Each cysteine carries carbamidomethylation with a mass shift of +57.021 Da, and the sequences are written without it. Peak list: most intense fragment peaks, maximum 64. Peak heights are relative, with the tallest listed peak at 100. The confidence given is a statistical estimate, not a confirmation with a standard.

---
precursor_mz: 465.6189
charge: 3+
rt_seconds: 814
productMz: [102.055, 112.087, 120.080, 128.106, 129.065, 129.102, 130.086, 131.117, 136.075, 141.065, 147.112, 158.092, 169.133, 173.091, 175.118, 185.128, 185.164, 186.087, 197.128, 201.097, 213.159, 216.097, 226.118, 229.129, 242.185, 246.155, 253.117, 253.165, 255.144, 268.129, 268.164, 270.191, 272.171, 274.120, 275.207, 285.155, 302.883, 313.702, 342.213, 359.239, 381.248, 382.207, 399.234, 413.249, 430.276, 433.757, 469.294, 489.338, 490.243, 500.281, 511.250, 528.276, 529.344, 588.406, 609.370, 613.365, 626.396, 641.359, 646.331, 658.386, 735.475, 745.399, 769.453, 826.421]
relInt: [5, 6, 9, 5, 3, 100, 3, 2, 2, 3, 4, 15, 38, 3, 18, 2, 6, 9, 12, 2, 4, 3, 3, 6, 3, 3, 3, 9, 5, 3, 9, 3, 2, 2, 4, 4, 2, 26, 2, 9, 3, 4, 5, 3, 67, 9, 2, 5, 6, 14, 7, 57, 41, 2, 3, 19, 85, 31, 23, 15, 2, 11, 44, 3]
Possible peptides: {"LREELKPVALAR": "almost certain, 99%"}
Calculated mass: 1393.8405 Da
Precursor mass error: -4.1 ppm
Intensity explained: 68%
Backbone bonds with an ion: 10 of 11
From protein: Lipoamide acyltransferase component of branched-chain alpha-keto acid dehydrogenase complex, mitochondrial (Dbt, P53395)
Residues: 290-301
Taxon: Mus musculus
Order not shown by the fragments: L1-R2
Assignments: 102.055: Imm-E | 112.087: Imm-R-17 | 158.092: y1-17 | 169.133: int PV-28 | 175.118: y1 | 185.128: int AL | 197.128: int PV | 229.129: y2-17 | 242.185: int LK | 246.155: y2 | 253.165: b2-17 | 268.164: int PVA | 270.191: b2 | 313.702: y6^2 | 342.213: y3-17 | 359.239: y3 | 381.248: int PVAL | 382.207: b3-17 | 399.234: b3 | 413.249: y4-17 | 430.276: y4 | 433.757: b7^2 | 500.281: a4 | 511.250: b4-17 | 528.276: b4 | 529.344: y5 | 609.370: y6-17 | 613.365: a5 | 626.396: y6 | 641.359: b5 | 769.453: b6
Likely also present: NAVGVSMPR (2+), giving 186.087: b2 | 272.171: y2 | 285.155: b3 | 490.243: y4 | 646.331: y6 | 745.399: y7

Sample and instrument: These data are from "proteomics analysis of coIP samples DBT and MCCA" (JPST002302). Origin (species): Mus musculus. The enzyme used for digestion was trypsin. Spectra were recorded on Q Exactive using HCD fragmentation.